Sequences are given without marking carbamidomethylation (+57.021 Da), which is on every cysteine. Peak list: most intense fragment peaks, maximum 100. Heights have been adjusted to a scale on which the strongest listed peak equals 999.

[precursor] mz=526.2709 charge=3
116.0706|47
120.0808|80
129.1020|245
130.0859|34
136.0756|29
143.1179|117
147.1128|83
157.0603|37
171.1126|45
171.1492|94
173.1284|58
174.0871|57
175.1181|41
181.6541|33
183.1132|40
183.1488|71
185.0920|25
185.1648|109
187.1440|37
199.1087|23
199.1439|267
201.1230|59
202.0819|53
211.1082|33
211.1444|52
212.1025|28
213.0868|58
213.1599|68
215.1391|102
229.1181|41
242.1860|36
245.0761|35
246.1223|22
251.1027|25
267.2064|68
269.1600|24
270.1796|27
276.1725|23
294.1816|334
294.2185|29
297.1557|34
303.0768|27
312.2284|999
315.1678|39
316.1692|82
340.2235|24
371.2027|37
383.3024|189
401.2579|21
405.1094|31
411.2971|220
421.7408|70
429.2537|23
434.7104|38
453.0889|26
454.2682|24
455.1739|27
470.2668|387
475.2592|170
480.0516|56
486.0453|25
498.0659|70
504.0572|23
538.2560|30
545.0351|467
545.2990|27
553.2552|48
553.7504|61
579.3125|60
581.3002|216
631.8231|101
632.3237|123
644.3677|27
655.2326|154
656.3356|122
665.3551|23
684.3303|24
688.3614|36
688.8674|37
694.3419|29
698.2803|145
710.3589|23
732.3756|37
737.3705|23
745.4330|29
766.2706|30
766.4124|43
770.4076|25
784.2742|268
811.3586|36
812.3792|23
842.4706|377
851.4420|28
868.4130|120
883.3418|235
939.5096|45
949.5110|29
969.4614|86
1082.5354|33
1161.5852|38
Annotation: 147.1128 -> y1 | 294.1816 -> y2 | 579.3125 -> y5 | 694.3419 -> y6 | 949.5110 -> y8 | 475.2592 -> y8^2 | 1161.5852 -> y10 | 581.3002 -> y10^2 | 631.8231 -> y11^2 | 688.3614 -> y12^2 | 202.0819 -> b2 | 315.1678 -> b3 | 129.1020 -> y1-H2O | 130.0859 -> y1-NH3 | 276.1725 -> y2-H2O | 297.1557 -> b3-H2O | 174.0871 -> a2 | 120.0808 -> F immonium | 632.3237 -> y11^2+i | 688.8674 -> y12^2+i
Suggested sequence: NSLTPDVRN[Deamidated]GIDFK
Match confidence: 98%
Next best: none in contention
Modified residues: deamidation on N9
Formula: C68H109N19O24
Monoisotopic mass: 1575.7893 Da
Precursor error: +1.0 ppm
Share of listed intensity explained: 21%
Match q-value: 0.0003
Protein: Adenosylhomocysteinase (ahcY, P9WGV3)
Location: 9-22
Organism: Mycobacterium tuberculosis
Precursor neutral mass: 1575.791 Da
Order not fixed by the main ion series: N1-S2, P5-D6, V7-R8, G10-D12

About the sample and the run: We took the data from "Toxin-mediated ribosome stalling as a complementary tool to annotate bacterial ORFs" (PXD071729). The material is from Mycobacterium tuberculosis H37Rv. Enzyme: trypsin. MS instrument: Orbitrap Eclipse.